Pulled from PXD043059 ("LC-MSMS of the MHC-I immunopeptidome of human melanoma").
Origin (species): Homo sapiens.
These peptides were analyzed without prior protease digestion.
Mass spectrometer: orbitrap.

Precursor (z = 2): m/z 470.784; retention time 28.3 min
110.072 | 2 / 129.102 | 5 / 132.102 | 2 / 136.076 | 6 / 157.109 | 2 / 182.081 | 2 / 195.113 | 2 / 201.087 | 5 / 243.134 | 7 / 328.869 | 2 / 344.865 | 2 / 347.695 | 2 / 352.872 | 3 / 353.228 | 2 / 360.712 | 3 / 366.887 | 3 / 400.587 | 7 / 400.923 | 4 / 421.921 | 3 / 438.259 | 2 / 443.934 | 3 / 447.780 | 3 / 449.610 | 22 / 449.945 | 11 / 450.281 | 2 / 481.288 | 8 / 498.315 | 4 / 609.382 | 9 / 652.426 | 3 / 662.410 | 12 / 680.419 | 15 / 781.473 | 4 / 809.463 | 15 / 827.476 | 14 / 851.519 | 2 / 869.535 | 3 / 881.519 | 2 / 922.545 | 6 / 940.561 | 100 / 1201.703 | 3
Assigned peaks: y1 +L (132.10), b3 +RPV (353.23), b4 +Q (481.29), b5 +K (609.38), b6 +A (680.42), b7 +E (809.46), y2-H2O (243.13), b6-H2O (662.41), a6 (652.43), precursor (940.56)
Best hit: RPVQKAEL (99%)
Molecular formula: C41H73N13O12
Share of listed intensity explained: 56%
Measured neutral mass: 939.553 Da
Order not shown by the fragments: R1-V3